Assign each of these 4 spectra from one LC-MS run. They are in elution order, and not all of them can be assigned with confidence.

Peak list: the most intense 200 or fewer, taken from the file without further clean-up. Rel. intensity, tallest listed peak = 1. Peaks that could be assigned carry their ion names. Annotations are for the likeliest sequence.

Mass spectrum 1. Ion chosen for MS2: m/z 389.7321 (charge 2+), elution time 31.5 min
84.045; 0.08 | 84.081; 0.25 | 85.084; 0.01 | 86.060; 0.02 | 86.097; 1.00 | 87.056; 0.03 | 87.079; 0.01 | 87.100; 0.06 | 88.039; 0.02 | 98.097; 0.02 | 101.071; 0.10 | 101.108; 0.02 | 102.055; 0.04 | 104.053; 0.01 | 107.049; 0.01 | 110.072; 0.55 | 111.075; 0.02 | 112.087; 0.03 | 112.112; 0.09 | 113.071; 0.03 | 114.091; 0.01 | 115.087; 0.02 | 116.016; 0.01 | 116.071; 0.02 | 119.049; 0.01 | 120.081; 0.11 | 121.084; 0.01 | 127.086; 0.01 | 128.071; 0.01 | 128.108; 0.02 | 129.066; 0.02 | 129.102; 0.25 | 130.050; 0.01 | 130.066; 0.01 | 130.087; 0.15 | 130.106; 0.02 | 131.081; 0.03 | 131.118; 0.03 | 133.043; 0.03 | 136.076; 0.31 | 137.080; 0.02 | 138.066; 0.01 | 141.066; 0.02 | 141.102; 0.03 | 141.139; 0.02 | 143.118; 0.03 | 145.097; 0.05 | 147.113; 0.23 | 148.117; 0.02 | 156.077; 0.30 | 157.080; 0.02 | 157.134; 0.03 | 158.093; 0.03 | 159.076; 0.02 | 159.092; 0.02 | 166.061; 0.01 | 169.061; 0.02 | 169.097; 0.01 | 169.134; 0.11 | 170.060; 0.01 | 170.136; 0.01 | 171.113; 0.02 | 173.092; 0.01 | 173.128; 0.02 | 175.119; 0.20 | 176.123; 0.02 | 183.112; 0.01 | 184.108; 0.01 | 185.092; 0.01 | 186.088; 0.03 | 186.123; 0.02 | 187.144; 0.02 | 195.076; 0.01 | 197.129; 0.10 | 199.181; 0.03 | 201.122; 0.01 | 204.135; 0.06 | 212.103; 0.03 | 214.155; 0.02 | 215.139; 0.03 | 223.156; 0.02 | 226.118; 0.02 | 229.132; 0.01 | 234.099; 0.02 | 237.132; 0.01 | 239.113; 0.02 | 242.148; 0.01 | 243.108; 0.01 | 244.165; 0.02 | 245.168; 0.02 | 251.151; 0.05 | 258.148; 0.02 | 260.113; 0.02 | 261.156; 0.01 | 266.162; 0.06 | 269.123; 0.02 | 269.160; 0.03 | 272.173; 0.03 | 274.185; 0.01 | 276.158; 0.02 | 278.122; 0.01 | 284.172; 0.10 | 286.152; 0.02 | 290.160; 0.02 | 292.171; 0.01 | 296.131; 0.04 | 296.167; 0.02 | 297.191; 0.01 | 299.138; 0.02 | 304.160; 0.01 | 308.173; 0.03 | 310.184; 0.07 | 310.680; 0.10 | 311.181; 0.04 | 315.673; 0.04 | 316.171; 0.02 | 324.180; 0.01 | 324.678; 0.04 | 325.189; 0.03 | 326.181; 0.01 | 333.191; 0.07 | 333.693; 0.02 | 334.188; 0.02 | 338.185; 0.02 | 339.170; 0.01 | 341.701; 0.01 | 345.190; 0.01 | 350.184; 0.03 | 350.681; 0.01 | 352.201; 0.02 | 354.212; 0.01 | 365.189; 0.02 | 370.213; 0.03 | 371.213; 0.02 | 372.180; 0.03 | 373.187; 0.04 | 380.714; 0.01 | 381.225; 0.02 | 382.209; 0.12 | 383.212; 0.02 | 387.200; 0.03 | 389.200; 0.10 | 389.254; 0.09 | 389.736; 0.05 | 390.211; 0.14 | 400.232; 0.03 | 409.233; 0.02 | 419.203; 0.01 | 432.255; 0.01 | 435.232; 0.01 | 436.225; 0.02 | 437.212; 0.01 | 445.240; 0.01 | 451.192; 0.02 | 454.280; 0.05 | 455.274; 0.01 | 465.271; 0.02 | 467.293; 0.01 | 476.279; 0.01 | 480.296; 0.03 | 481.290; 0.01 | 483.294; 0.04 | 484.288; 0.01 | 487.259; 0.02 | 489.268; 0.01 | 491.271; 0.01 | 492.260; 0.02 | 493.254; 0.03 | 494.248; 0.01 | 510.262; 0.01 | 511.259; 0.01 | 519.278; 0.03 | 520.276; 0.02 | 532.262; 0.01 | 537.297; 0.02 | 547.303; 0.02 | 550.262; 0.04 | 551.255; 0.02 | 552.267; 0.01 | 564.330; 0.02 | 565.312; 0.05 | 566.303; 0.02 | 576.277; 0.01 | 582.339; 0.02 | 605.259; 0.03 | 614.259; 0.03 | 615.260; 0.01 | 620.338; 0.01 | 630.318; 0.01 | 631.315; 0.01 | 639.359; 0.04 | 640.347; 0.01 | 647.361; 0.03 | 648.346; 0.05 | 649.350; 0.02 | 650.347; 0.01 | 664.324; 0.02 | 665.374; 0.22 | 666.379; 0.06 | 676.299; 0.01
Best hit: unassigned
Measured neutral mass: 777.450 Da

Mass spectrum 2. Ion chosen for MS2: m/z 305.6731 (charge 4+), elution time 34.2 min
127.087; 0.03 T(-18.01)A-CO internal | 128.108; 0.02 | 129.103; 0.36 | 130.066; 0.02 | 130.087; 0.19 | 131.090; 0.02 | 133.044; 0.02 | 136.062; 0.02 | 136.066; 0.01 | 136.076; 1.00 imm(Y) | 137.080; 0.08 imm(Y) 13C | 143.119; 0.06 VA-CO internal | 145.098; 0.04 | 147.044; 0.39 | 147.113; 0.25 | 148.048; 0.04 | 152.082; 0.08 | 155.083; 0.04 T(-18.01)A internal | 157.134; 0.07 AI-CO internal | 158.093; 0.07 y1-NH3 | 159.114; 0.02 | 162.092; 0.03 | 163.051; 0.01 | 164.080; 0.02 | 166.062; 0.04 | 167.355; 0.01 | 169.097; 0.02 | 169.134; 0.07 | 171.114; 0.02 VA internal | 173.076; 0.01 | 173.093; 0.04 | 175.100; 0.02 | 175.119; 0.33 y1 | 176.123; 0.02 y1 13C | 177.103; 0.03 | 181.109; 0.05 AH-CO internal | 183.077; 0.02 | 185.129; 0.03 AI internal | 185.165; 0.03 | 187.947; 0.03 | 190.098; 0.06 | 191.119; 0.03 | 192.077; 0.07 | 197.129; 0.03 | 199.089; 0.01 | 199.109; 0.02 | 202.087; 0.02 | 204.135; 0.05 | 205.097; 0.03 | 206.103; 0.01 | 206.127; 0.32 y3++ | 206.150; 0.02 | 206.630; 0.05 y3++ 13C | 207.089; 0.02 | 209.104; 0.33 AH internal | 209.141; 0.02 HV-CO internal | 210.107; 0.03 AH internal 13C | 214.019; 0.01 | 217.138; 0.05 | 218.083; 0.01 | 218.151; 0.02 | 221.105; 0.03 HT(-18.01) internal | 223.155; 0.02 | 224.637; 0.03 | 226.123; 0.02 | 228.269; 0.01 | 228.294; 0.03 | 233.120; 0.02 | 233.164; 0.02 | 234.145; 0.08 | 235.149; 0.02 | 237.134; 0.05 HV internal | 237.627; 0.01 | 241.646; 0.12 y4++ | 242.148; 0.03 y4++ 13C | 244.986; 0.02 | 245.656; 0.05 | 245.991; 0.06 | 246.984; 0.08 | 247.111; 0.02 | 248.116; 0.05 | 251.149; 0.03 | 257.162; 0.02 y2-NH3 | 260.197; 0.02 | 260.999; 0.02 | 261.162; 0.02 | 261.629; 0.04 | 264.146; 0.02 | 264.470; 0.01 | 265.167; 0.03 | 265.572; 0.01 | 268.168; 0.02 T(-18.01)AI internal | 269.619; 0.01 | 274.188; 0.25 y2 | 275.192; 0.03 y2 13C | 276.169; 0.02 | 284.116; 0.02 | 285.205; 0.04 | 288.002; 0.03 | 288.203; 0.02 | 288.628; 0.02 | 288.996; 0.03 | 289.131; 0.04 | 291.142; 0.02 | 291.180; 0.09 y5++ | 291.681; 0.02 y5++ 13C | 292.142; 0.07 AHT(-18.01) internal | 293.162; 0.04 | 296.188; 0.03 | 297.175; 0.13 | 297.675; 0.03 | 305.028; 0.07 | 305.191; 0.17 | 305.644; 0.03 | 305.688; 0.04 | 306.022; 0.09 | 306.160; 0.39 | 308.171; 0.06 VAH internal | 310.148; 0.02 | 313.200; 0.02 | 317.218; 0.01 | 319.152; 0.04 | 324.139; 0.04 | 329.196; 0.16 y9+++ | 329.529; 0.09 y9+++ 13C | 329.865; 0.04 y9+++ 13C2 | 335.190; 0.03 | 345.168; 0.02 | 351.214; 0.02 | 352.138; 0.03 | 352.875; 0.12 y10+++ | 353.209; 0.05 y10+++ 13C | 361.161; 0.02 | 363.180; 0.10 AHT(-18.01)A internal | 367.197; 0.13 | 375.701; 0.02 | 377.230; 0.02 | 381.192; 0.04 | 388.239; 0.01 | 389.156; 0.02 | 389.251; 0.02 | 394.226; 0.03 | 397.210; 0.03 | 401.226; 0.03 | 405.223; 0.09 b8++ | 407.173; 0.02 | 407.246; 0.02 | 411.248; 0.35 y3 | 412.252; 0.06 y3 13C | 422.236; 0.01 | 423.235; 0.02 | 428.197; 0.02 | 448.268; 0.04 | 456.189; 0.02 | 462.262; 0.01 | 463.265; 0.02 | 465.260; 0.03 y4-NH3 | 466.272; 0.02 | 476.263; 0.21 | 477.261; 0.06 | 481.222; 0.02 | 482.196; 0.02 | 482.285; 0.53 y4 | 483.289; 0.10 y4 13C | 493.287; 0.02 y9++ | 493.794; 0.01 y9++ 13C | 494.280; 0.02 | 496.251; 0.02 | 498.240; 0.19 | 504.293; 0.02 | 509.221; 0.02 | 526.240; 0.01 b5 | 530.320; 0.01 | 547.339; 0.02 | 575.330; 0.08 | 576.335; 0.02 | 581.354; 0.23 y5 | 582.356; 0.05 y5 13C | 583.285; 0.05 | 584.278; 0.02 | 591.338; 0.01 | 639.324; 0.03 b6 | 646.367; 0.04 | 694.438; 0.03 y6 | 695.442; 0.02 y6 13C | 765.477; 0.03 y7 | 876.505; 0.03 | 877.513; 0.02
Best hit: YAHT(-18.01)AIVAHVR
Estimated confidence: 85%
Elemental formula: C56H86N18O13
Theoretical neutral mass: 1218.6622 Da
Precursor error: +0.9 ppm
Measured neutral mass: 1218.663 Da

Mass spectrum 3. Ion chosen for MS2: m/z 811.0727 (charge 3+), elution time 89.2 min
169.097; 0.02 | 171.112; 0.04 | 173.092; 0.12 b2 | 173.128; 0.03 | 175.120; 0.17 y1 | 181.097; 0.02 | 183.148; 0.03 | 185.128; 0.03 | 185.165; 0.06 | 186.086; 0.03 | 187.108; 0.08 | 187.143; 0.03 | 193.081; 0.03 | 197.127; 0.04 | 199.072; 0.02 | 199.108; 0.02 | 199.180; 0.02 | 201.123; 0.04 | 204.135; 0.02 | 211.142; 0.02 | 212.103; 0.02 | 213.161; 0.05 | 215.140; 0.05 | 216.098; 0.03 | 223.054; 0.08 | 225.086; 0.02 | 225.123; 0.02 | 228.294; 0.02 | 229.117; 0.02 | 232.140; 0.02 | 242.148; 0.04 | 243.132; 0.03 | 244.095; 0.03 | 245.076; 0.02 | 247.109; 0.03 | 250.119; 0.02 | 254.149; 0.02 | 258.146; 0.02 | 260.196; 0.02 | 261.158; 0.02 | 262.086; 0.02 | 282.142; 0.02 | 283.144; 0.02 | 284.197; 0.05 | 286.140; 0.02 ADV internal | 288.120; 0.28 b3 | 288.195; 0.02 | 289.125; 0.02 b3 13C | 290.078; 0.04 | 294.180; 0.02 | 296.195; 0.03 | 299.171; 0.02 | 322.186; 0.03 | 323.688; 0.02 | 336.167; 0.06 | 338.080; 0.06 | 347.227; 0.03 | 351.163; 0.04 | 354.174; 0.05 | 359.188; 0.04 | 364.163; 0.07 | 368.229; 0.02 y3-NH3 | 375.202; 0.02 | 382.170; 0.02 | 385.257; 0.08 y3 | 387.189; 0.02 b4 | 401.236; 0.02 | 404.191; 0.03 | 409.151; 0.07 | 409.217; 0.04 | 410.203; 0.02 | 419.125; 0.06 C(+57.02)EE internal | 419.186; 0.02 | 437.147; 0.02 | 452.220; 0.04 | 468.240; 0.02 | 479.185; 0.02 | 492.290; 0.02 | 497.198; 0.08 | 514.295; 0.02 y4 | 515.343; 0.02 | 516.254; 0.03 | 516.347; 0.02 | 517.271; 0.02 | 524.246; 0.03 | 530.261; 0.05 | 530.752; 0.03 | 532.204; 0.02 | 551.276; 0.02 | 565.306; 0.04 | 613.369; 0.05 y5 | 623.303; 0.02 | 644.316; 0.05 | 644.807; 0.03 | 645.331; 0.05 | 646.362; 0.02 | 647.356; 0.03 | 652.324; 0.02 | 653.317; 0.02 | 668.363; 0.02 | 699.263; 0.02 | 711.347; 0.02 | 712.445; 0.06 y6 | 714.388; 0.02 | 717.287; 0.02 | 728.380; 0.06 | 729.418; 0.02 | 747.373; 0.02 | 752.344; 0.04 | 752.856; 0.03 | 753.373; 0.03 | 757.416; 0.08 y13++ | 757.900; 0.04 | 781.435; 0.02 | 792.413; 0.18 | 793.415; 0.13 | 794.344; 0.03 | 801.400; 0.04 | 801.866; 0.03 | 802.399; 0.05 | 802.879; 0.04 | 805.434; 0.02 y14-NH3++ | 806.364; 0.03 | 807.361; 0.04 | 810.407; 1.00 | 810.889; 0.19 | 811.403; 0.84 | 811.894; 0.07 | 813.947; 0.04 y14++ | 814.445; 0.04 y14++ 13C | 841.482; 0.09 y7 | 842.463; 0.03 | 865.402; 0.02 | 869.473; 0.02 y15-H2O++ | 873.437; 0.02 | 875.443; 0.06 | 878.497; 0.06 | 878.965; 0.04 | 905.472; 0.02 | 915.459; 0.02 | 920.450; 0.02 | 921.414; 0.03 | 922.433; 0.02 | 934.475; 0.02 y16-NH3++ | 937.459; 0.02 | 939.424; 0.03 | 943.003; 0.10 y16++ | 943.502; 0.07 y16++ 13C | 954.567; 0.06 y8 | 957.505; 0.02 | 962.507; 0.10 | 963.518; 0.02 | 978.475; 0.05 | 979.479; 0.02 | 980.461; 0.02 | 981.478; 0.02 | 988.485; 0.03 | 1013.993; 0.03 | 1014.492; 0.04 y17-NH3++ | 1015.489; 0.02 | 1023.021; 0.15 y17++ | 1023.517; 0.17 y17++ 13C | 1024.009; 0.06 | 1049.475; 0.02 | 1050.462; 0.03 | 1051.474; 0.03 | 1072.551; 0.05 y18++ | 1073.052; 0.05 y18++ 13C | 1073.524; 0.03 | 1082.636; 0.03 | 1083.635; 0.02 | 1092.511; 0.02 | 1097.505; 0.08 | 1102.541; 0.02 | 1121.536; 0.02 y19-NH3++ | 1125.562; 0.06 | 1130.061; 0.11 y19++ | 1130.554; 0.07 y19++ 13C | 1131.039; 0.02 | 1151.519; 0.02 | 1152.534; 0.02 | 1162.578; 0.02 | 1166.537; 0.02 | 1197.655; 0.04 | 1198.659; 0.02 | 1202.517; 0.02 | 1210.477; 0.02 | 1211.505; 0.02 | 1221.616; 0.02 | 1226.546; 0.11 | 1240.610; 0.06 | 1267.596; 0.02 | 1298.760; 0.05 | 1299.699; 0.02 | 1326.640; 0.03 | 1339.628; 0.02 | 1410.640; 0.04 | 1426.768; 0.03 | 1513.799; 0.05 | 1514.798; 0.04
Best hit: TADVC(+57.02)EELSQTDKIEVVEPLR
Estimated confidence: 99%
Elemental formula: C102H171N27O39S
Theoretical neutral mass: 2430.1948 Da
Precursor error: +0.6 ppm
Measured neutral mass: 2430.196 Da

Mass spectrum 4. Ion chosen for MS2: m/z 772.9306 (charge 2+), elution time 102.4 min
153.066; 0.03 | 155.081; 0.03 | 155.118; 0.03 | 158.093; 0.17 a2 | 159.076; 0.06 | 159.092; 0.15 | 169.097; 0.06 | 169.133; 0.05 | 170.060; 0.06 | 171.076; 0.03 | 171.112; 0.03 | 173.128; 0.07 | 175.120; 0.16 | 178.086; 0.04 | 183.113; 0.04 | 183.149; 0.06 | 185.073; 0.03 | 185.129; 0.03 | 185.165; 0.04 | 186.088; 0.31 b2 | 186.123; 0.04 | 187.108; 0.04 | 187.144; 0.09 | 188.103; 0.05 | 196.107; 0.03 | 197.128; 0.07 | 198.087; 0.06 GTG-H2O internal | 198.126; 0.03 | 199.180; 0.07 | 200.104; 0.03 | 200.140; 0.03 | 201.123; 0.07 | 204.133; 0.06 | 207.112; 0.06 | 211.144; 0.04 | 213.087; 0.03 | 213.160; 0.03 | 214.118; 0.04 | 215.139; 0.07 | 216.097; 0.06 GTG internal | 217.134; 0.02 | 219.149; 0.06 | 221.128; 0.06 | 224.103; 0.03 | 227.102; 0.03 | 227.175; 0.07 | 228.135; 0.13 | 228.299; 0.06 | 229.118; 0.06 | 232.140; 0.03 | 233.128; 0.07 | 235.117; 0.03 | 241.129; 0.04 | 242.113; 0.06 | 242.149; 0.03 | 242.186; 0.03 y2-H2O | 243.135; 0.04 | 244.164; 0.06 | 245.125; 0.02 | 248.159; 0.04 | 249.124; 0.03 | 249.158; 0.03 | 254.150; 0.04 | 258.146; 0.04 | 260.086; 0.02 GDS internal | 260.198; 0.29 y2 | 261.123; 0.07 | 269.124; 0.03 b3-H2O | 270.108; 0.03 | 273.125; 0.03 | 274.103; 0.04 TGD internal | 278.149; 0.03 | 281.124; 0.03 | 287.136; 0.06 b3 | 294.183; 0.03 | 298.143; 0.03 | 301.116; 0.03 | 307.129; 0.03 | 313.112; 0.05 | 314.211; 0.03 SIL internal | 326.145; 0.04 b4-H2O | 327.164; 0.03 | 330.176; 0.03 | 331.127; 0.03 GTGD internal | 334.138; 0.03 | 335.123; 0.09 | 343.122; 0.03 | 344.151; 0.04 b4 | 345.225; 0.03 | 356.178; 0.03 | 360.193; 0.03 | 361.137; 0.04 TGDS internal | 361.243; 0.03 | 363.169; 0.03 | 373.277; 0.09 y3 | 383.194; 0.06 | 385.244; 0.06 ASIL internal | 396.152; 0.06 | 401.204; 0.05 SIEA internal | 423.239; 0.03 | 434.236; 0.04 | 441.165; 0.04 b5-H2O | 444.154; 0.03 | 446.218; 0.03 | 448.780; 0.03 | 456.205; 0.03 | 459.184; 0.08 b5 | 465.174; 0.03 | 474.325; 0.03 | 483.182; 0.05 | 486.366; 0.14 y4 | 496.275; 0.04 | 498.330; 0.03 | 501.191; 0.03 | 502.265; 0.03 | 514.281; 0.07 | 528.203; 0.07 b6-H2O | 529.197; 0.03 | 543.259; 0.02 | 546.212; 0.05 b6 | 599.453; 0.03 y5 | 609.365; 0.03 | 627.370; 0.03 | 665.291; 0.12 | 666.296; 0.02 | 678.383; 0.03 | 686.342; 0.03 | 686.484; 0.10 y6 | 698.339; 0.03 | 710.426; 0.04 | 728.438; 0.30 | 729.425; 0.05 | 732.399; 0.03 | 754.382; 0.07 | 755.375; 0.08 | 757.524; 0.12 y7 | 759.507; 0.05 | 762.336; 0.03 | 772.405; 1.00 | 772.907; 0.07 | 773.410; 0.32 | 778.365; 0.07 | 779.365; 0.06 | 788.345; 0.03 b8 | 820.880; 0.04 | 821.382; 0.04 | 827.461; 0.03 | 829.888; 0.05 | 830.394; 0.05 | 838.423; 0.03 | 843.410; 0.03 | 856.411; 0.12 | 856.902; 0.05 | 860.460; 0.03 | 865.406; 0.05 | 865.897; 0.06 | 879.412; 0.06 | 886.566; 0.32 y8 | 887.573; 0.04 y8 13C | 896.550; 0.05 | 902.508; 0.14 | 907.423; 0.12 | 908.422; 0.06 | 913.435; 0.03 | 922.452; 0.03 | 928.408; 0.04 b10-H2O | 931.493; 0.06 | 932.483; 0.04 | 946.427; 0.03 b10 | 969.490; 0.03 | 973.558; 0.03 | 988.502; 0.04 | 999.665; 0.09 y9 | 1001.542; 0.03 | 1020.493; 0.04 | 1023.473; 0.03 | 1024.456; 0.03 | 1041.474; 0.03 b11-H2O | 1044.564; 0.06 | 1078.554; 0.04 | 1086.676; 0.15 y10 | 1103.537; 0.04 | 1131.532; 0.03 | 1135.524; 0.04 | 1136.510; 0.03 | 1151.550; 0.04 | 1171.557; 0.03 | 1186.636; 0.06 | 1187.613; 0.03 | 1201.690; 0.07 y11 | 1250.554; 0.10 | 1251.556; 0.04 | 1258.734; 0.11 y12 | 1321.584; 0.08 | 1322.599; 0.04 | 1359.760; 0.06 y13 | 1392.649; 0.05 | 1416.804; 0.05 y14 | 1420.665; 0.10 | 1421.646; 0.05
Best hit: (+57.02)-AGTGDSIEASILILK
Estimated confidence: 85%
Elemental formula: C67H117N17O24
Theoretical neutral mass: 1543.8457 Da
Precursor error: +0.6 ppm
Measured neutral mass: 1543.847 Da

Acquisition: The sample was taken from Bombyx mori. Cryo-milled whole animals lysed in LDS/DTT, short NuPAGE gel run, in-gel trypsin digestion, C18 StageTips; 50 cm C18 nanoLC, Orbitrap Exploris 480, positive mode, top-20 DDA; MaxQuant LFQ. Conditions of this sample: material: whole animal; time: pupa, day 3 post-pupation; stage: pupa. Proteolytic enzyme: trypsin. Fragmentation was carried out by HCD, with Orbitrap Exploris 480 as the instrument.